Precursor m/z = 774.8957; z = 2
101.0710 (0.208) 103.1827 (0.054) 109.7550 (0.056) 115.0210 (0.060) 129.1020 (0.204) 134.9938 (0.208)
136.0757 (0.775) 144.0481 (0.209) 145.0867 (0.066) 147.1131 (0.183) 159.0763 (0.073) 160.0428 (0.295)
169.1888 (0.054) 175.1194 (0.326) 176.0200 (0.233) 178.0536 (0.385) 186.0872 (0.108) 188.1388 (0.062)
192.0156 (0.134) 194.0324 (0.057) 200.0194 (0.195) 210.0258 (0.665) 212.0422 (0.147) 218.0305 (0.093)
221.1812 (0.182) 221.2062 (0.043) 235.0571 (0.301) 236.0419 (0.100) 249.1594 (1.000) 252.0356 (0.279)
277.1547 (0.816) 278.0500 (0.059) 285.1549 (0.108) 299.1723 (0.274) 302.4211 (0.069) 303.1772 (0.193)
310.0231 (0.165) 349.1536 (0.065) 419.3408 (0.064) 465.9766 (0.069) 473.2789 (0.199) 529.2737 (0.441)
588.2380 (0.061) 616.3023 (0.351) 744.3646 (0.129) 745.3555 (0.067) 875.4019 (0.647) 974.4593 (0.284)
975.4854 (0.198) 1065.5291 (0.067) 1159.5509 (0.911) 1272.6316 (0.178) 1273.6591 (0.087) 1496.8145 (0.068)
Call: YLIGQVMQSPEQR
Confidence: almost certain
Elemental formula: C67H109N19O21S; Precursor error: +0.2 ppm; Matched intensity: 55%; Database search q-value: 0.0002; Neutral mass: 1547.777 Da
Ions assigned:
y1: 175.1194
y2: 303.1772
y4: 529.2737
y5: 616.3023
y6: 744.3646
y7: 875.4019
y8: 974.4593
y10: 1159.5509
y11: 1272.6316
b2: 277.1547
a2: 249.1594
internal GQ: 186.0872
internal GQV: 285.1549
internal IGQ: 299.1723
Q immonium: 101.0710
Y immonium: 136.0757

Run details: The sample was digested using trypsin. Mass spectrometer used: Orbitrap Fusion. Multiply charged fragments may be listed at their singly charged m/z, since the data were charge-deconvoluted.